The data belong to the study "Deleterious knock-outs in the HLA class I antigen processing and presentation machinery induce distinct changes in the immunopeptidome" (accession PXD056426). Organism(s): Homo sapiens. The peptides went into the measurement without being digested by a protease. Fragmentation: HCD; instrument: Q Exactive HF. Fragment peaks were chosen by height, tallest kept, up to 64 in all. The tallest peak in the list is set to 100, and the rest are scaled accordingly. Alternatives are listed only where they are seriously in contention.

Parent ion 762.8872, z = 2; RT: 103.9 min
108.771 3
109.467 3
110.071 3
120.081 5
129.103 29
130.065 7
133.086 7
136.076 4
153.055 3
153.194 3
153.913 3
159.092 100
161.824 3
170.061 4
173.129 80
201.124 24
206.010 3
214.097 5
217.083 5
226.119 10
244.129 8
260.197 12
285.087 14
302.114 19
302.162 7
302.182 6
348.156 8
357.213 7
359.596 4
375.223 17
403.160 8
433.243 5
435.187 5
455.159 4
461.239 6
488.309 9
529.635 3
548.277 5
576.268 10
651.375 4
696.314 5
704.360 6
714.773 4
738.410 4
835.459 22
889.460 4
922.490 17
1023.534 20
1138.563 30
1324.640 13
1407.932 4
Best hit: SLWDTSPSYIDKL
Match confidence: high, 99%
Other candidates: nothing close
Modified residues: none
Elemental formula: C70H105N15O23
Backbone bonds with an ion: 10 of 12
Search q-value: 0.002
From protein: Serine/threonine-protein kinase Chk1 (CHEK1, O14757)
Organism: Homo sapiens
Residues whose order the peaks leave open: S1-L2, K12-L13
Labelled peaks: 159.092 [imm(W)], 173.129 [a2+], 1138.563 [y10+], 201.124 [b2+], 835.459 [y7+], 1023.534 [y9+], 302.114 [internal WD], 375.223 [y3+], 922.490 [y8+], 1324.640 [y11+], 260.197 [y2+], 576.268 [internal PSYID], 488.309 [y4+], 244.129 [internal DK], 348.156 [internal PSY], 403.160 [internal WDT], 357.213 [y3-H2O+], 704.360 [internal PSYIDK], 461.239 [internal PSYI], 435.187 [internal SPSY], 217.083 [internal DT], 651.375 [y5+], 738.410 [y6+], 136.076 [imm(Y)]